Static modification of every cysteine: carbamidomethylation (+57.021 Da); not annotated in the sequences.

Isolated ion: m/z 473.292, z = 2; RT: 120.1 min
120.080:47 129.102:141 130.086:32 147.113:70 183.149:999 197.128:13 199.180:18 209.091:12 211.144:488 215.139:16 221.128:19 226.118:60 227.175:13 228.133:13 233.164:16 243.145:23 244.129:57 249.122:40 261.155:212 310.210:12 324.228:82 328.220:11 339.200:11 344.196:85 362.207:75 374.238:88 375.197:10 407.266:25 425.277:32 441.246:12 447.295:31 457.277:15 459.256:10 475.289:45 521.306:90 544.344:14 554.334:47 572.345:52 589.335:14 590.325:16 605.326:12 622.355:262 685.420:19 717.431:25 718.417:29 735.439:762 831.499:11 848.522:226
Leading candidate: LPITFINK
Reliability: 0.60
Other candidates: PLTIFINK - 0.10; LPTIFINK - 0.05
The peaks leave doubt about the order of one residue pair.
Neutral mass: 944.569 Da
Peak assignments for the leading candidate: 120.080 Imm-F; 129.102 y1-H2O; 130.086 y1-NH3; 147.113 y1; 183.149 a2; 197.128 internal IT-H2O; 211.144 b2; 215.139 internal IT; 221.128 internal TF-CO; 228.133 internal IN; 243.145 y2-H2O; 244.129 y2-NH3; 249.122 internal TF; 261.155 y2; 324.228 b3; 344.196 internal ITF-H2O; 362.207 internal ITF; 374.238 y3; 407.266 b4-H2O; 425.277 b4; 475.289 internal ITFI; 521.306 y4; 554.334 b5-H2O; 572.345 b5; 605.326 y5-NH3; 622.355 y5; 717.431 y6-H2O; 718.417 y6-NH3; 735.439 y6

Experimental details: The protease here was trypsin. Peptides were fragmented with HCD and the spectra were recorded on Orbitrap Exploris 480.